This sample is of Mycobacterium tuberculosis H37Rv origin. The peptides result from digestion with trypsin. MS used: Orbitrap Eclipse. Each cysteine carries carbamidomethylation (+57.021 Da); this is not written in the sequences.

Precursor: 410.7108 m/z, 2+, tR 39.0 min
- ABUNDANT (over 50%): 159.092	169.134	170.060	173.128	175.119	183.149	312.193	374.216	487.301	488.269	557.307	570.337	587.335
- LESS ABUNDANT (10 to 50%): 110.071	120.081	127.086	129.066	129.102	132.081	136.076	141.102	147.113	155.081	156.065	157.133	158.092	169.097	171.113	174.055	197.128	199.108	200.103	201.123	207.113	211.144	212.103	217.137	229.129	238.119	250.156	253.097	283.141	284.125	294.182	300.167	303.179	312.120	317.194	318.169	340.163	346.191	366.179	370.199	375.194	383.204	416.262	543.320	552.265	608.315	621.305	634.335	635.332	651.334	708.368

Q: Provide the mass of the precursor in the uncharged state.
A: The expression (m/z − 1.00728) × 2 evaluates to 819.407 Da.

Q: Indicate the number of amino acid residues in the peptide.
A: Its length is 7 residues.

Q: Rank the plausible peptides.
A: WM(ox)AVAAR
Match probability: 99%
Other possibilities: none in contention

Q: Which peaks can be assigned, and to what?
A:
- y1, 175.119
- y5, 487.301
- y6-CH4SO, 570.337
- immonium W, 159.092
- y4, 416.262
- y1-NH3, 158.092
- y6, 634.335
- y3-NH3, 300.167
- y3, 317.194
- y2-NH3, 229.129

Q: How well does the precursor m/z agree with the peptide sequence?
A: By calculation the m/z is 410.7103, which means an error of +1.1 ppm.

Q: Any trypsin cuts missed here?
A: No, none.